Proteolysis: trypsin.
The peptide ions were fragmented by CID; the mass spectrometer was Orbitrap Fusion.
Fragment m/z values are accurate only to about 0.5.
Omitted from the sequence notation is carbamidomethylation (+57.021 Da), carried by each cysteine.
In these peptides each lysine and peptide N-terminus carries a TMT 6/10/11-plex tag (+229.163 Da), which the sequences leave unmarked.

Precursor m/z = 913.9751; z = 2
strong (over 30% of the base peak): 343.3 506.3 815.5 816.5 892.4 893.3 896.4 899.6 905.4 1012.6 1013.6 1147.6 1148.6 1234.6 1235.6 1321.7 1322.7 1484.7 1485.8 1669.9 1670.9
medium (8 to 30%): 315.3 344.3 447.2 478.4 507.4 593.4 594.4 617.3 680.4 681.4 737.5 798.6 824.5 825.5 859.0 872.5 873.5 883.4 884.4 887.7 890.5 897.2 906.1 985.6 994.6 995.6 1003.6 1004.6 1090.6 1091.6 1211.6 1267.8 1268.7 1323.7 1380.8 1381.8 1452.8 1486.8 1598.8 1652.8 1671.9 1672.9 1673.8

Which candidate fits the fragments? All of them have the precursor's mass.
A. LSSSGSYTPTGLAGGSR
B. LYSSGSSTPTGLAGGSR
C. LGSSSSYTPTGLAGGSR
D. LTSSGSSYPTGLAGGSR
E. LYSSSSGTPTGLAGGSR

B
Totals of matched b and y ions: 9 for A, 19 for B, 9 for C, 9 for D and 15 for E.

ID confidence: high
Peak assignments:
mz,ion
315.3,a1
343.3,b1
447.2,y5
478.4,a2
506.3,b2
507.4,b2 13C
593.4,b3
594.4,b3 13C
617.3,y7
680.4,b4
737.5,b5
815.5,y9
824.5,b6
825.5,b6 13C
905.4,p-18^2
985.6,y11-18
994.6,b8-18
1003.6,y11
1004.6,y11 13C
1012.6,b8
1013.6,b8 13C
1090.6,y12
1091.6,b9-18
1147.6,y13
1234.6,y14
1267.8,b11
1321.7,y15
1380.8,b12
1484.7,y16
1652.8,b16